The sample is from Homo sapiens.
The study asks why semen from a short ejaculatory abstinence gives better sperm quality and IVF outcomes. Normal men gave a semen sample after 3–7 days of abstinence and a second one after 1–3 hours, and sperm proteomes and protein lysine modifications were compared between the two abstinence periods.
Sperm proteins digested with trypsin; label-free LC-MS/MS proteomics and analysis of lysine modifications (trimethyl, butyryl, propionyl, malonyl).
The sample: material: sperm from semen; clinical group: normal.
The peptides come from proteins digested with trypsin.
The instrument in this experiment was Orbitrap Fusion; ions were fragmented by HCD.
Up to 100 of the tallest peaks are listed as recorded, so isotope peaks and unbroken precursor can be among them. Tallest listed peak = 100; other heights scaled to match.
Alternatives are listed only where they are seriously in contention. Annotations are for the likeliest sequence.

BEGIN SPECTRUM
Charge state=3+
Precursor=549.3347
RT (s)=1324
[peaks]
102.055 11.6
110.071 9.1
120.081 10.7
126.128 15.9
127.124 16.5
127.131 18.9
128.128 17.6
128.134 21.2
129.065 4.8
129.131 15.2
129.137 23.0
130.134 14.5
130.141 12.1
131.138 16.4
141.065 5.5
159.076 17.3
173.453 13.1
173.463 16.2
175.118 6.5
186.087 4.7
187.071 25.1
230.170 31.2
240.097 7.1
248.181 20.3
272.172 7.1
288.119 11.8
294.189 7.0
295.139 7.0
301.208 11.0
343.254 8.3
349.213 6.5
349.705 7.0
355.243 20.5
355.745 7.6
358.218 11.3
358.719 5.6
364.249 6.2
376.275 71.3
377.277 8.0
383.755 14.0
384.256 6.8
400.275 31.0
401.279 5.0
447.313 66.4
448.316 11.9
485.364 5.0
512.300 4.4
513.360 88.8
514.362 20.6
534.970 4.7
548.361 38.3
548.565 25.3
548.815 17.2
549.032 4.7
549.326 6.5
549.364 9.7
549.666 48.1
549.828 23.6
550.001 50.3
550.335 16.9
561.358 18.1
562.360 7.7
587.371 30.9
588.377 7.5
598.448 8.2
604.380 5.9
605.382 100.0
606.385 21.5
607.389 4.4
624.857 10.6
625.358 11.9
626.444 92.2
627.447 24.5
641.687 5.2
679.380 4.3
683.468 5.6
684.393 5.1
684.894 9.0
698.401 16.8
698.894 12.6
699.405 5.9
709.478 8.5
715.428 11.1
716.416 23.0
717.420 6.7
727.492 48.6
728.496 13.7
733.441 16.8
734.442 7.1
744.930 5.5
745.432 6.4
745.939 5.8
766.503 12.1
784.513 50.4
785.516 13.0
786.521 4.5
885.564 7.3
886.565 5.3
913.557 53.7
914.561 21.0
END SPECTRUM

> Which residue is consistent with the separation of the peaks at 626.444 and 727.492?
They sit 101.048 apart, and that matches threonine (T) (residue mass 101.048).

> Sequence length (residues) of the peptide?
It contains 12 residues.

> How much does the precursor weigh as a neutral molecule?
By the relation M = (m/z − 1.00728) × 3, M is 1644.982 Da.

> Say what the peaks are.
376.28 (y1), 447.31 (y2), 605.38 (y4), 733.44 (y5), 301.21 (b1), 400.28 (b2), 513.36 (b3), 626.44 (b4), 727.49 (b5), 784.51 (b6), 913.56 (b7), 587.37 (y4-H2O), 294.19 (y4-H2O²⁺), 715.43 (y5-H2O), 716.42 (y5-NH3), 358.22 (y5-H2O²⁺), 709.48 (b5-H2O), 766.50 (b6-H2O), 485.36 (a3), 598.45 (a4), 885.56 (a7), 141.07 (internal-TG-H2O), 159.08 (internal-TG), 186.09 (internal-QG), 187.07 (internal-GE), 288.12 (internal-TGE), 102.06 (imm(E)), 230.17 (intact tag), 126.13 (tag reporter), 127.12 (tag reporter), 127.13 (tag reporter), 128.13 (tag reporter), 128.13 (tag reporter), 129.13 (tag reporter), 129.14 (tag reporter), 130.13 (tag reporter), 130.14 (tag reporter), 131.14 (tag reporter), 358.72 (y5-H2O²⁺ iso1), 377.28 (y1 iso1), 401.28 (b2 iso1), 448.32 (y2 iso1), 514.36 (b3 iso1), 588.38 (y4-H2O iso1), 606.39 (y4 iso1), 607.39 (y4 iso2), 627.45 (b4 iso1), 717.42 (y5-NH3 iso1), 728.50 (b5 iso1), 734.44 (y5 iso1), 785.52 (b6 iso1), 786.52 (b6 iso2), 886.57 (a7 iso1), 914.56 (b7 iso1)

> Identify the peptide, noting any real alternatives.
[+229.1629]-AVLLTGEQGTAK[+229.1629]
Confidence: very high

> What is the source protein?
Dynein axonemal heavy chain 8 (DNAH8, Q96JB1), residues 2451 to 2462.